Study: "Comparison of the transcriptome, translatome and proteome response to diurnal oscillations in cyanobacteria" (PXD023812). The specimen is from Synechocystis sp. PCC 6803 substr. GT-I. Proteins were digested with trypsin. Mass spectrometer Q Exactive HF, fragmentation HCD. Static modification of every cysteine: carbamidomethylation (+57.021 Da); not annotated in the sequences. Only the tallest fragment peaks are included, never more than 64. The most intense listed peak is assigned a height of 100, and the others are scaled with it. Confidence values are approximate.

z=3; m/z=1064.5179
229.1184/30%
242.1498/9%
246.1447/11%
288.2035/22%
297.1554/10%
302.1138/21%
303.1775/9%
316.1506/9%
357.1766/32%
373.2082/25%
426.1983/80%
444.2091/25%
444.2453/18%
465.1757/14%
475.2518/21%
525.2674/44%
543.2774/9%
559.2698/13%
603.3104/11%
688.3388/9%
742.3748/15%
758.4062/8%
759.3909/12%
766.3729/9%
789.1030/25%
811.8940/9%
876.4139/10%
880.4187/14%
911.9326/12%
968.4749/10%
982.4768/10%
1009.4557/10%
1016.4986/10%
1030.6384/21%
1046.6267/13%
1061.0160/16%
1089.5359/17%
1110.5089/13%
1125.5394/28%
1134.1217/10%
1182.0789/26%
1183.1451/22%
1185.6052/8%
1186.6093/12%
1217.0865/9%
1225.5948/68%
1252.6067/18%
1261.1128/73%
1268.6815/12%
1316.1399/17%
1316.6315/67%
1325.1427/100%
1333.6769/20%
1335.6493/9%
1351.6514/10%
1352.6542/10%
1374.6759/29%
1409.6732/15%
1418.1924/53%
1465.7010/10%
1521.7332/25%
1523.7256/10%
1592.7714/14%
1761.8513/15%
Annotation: 475.25 is y4 | 603.31 is y5 | 766.37 is y6 | 880.42 is y7 | 1009.46 is y8 | 1110.51 is y9 | 1351.65 is y11 | 811.89 is y13^2+ | 876.41 is y14^2+ | 911.93 is y15^2+ | 968.47 is y16^2+ | 1061.02 is y18^2+ | 1125.54 is y19^2+ | 1182.08 is y20^2+ | 1225.59 is y21^2+ | 1261.11 is y22^2+ | 1325.14 is y23^2+ | 1374.68 is y24^2+ | 1418.19 is y25^2+ | 229.12 is b2 | 357.18 is b3 | 444.21 is b4 | 543.28 is b5 | 742.37 is b7 | 1217.09 is y21-NH3^2+ | 1252.61 is y22-NH3^2+ | 1316.14 is y23-H2O^2+ | 1316.63 is y23-NH3^2+ | 1409.67 is y25-NH3^2+ | 426.20 is b4-H2O | 525.27 is b5-H2O | 242.15 is internal LQ | 1352.65 is y11 13C
Peptide candidates:
1) DLQSVQASLENALAERN(deam)QLTENYQAQEK (prob. 85%)
PTMs: deamidation on N17; Chemical formula: C133H215N39O52; Mass error: -1.9 ppm; Explained intensity: 67%; From protein: DNA ligase (lig, P73196); Residues: 83-110; Species: Synechocystis sp.; Observed mass: 3190.532 Da; Residues whose order the peaks leave open: D1-L2, N11-A12, R16-N17, Q18-L19, A25-K28